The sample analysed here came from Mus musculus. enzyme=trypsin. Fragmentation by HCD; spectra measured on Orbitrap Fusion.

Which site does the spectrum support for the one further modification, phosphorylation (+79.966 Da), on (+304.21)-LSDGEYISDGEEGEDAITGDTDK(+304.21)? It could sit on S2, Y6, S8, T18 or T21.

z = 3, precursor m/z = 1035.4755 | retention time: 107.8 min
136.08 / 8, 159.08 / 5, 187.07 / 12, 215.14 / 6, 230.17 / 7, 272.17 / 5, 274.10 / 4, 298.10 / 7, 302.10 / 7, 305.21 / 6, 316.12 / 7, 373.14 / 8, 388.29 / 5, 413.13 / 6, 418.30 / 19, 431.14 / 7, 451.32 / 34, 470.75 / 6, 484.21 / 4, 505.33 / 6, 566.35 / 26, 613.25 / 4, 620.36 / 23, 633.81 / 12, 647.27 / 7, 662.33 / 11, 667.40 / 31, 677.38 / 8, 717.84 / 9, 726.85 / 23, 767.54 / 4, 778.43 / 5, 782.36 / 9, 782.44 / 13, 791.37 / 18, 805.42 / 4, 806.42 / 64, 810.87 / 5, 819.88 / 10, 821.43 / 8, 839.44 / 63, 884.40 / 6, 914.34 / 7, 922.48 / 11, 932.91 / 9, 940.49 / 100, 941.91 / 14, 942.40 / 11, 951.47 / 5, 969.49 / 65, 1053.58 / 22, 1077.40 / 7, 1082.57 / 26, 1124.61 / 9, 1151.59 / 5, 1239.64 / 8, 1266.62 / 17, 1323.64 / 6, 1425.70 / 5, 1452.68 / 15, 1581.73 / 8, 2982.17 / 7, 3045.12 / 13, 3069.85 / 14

S8 carries the modification: (+304.21)-LSDGEYIS(+79.97)DGEEGEDAITGDTDK(+304.21). b6 at 969.49 and b7 at 1082.57 can be explained by S8 but not by Y6. Take b5 at 806.42, b6 at 969.49 and b7 at 1082.57: this evidence fits S8 and not S2. A fit to y6 at 940.49, y7 at 1053.58 and y8 at 1124.61 is obtained with S8 and not with T18.

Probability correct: 0.99
What each peak is: 940.49 = y6, 969.49 = b6, 806.42 = b5, 839.44 = y5, 451.32 = y1, 667.40 = y3, 566.35 = y2, 1082.57 = b7, 620.36 = b3, 1053.58 = y7, 418.30 = b1, 1266.62 = b9-H3PO4, 1452.68 = b11-H3PO4, 187.07 = internal GE, 922.48 = y6-H2O, 1124.61 = y8, 136.08 = imm Y, 677.38 = b4, 1581.73 = b12-H3PO4, 1239.64 = y9, 373.14 = internal GEEG, 821.43 = y5-H2O, 316.12 = internal GEE, 431.14 = internal DGEE, 302.10 = internal DGE, 298.10 = internal GEE-H2O, 305.21 = cleaved tag, 215.14 = internal IT, 470.75 = y6++, 505.33 = b2, 1323.64 = b10-H3PO4, 1151.59 = b8-H3PO4, 1425.70 = y11, 778.43 = a5, 159.08 = internal TG, 951.47 = b6-H2O, 274.10 = internal TGD